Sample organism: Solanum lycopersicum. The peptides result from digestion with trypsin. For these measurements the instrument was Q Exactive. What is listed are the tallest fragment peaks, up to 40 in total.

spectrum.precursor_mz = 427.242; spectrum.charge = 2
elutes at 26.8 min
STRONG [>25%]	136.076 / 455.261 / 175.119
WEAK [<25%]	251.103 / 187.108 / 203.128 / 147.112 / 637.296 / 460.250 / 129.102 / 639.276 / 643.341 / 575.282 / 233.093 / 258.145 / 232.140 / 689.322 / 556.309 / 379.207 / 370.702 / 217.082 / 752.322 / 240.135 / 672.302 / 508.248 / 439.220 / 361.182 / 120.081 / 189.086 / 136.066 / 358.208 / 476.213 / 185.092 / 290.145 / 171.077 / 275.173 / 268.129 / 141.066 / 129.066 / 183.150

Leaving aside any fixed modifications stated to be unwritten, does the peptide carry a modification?
No, none to report.

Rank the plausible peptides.
#1 LPSTPPNK | 99%

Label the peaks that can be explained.
mz,ion
147.112,y1
358.208,y3
455.261,y4
556.309,y5
643.341,y6
370.702,y7++
129.102,y1-H2O
183.150,a2
Likely also present: TDEEFGR (2+), giving y1 175.119, b2 217.082, y2 232.140, y3 379.207, y4 508.248, y5 637.296, y6 752.322